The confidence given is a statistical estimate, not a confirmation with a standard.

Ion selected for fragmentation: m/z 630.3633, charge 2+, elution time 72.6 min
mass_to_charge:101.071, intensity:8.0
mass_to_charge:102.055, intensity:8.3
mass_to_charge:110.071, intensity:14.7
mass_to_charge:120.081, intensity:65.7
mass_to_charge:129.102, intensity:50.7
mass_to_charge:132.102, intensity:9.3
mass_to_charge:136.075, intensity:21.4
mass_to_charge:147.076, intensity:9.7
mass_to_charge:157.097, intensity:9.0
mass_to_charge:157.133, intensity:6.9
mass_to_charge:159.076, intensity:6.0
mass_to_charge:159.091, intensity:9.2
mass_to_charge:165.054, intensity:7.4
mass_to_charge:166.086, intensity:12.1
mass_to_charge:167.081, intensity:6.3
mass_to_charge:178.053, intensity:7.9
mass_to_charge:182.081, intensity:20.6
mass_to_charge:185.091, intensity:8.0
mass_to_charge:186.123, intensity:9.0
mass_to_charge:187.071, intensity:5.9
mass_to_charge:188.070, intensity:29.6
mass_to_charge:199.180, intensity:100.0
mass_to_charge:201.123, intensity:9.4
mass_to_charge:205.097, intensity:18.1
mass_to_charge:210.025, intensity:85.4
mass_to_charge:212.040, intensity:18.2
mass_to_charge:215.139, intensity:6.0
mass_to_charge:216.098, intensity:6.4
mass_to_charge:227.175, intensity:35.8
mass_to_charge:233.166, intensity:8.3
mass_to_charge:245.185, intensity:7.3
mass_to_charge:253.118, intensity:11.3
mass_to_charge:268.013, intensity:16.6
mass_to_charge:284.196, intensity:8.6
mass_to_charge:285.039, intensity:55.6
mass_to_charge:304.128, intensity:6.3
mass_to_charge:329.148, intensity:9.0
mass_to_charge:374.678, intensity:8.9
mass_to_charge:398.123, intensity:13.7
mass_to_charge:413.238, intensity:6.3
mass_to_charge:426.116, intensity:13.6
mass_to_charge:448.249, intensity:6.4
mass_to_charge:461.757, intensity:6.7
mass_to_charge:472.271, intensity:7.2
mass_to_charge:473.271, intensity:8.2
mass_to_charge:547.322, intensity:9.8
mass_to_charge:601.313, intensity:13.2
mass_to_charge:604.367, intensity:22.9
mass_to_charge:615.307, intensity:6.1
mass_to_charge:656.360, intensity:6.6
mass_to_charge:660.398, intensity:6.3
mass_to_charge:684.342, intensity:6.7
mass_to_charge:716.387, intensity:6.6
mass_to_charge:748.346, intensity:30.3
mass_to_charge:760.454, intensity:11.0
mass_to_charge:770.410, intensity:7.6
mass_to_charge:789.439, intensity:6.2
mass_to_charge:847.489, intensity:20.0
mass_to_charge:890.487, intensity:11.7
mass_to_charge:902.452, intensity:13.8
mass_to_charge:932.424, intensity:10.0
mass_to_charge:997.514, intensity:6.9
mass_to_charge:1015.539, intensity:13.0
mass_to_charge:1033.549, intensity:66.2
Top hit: IIGESGVGKSSLL (confidence 0.99)
Modified residues: none; Elemental formula: C55H98N14O19; Precursor mass error: -1.0 ppm; Share of listed intensity explained: 29%; Protein: Ras-related protein Rab-18 (RAB18, Q9NP72); Location: 13-25; Precursor neutral mass: 1258.712 Da
Fragment assignments:
| m/z | ion |
|---|---|
| 102.06 | imm(E) |
| 132.10 | y1 |
| 199.18 | a2 |
| 227.18 | b2 |
| 245.19 | y2 |
| 284.20 | b3 |
| 413.24 | b4 |
| 604.37 | y6 |
| 656.36 | b7 |
| 760.45 | y8 |
| 847.49 | y9 |
| 1015.54 | b11 |
| 1033.55 | y11 |

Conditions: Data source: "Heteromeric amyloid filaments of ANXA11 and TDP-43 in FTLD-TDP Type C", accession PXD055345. The sample was sourced from Homo sapiens. Conditions of this sample: material: prefrontal cortex, sarkosyl-insoluble filament extract; clinical group: FTLD-TDP type C; extract: sarkosyl-insoluble, chymotrypsin digest; fraction: 4. Digestion was done with chymotrypsin. Fragmentation by HCD; spectra measured on Q Exactive Plus.